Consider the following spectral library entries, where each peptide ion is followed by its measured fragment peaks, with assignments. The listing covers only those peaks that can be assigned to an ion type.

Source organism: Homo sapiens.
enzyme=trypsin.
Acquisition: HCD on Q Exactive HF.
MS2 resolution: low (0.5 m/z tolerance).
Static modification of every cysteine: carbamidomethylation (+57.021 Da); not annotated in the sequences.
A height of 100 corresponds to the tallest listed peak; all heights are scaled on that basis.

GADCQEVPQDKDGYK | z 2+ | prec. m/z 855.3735
129.21 | 30 = b2; 136.11 | 11 = Imm-Y;
147.09 | 18 = y1; 226.21 | 31 = b3-H2O;
244.13 | 40 = b3; 310.11 | 34 = y2;
367.12 | 26 = y3; 404.20 | 14 = b4;
482.24 | 30 = y4; 610.32 | 27 = y5;
611.27 | 9 = y5 isotope; 644.16 | 10 = b6-NH3;
661.28 | 16 = b6; 662.42 | 9 = b6 isotope;
725.26 | 23 = y6; 836.39 | 9 = y7-NH3;
932.42 | 9 = y8-H2O; 950.47 | 100 = y8;
951.55 | 62 = y8 isotope; 1049.58 | 16 = y9
Assignment confidence: almost certain

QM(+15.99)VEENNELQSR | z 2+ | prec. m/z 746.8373
175.18 | 89 = y1; 244.19 | 100 = y2-H2O;
258.21 | 82 = b2-H2O; 276.17 | 73 = b2;
503.32 | 23 = y4; 504.41 | 29 = b4;
559.92 | 39 = y9 2+; 633.39 | 44 = b5;
728.34 | 78 = y6-H2O; 729.38 | 80 = b6-H2O or y6-NH3;
861.40 | 71 = b7; 862.45 | 31 = b7 isotope;
962.50 | 26 = a8; 989.44 | 80 = y8;
990.47 | 47 = b8; 1118.46 | 70 = y9;
1119.50 | 49 = y9 isotope; 1217.59 | 83 = y10;
1218.48 | 45 = y10 isotope
Assignment confidence: almost certain

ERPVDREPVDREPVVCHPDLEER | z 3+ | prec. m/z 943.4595
175.12 | 23 = y1; 269.18 | 24 = b2-NH3;
286.22 | 16 = b2; 304.25 | 26 = y2;
526.28 | 13 = b13 3+; 546.37 | 38 = y4;
547.35 | 9 = y4 isotope; 579.37 | 6 = b5-H2O;
597.32 | 47 = b5; 598.41 | 12 = b5 isotope;
753.36 | 7 = b6; 758.37 | 10 = y6;
818.43 | 31 = y13 2+; 882.47 | 15 = b7;
900.61 | 10 = y22 3+; 925.49 | 15 = y15 2+;
937.92 | 100 = precursor-H2O 3+; 974.17 | 9 = y16 2+;
1038.56 | 6 = y17 2+; 1116.81 | 11 = y18 2+;
1136.59 | 17 = y9-H2O; 1154.49 | 7 = y9;
1176.61 | 7 = b10-NH3; 1193.65 | 7 = b10;
1350.67 | 15 = y11; 1351.61 | 8 = y11 isotope
Assignment confidence: almost certain

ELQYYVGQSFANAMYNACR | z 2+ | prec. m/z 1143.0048
136.12 | 52 = Imm-Y; 175.12 | 19 = y1;
215.13 | 23 = a2; 225.17 | 23 = b2-H2O;
335.17 | 14 = y2; 353.19 | 100 = b3-H2O;
371.13 | 63 = b3; 406.19 | 22 = y3;
503.18 | 15 = y4-NH3; 506.28 | 14 = a4;
516.28 | 24 = b4-H2O; 520.22 | 25 = y4;
534.23 | 24 = b4; 683.35 | 29 = y5;
814.34 | 20 = y6; 885.32 | 23 = y7;
999.34 | 29 = y8; 1070.42 | 43 = y9;
1217.47 | 36 = y10; 1304.48 | 67 = y11;
1415.49 | 13 = y12-NH3; 1432.54 | 14 = y12;
1489.57 | 71 = y13; 1588.70 | 15 = y14
Assignment confidence: almost certain

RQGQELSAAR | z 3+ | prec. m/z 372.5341
129.19 | 40 = a1; 157.11 | 14 = y1-H2O;
158.10 | 21 = y1-NH3; 175.18 | 57 = y1;
229.17 | 21 = y2-NH3; 246.16 | 18 = y2;
257.19 | 9 = a2; 285.11 | 100 = b2;
317.22 | 27 = y3; 325.18 | 18 = b3-NH3;
342.23 | 25 = b3; 404.22 | 95 = y4;
405.25 | 20 = y4 isotope; 453.25 | 9 = b4-NH3;
470.28 | 40 = b4; 517.32 | 19 = y5;
599.31 | 45 = b5; 600.28 | 15 = b5 isotope
Assignment confidence: almost certain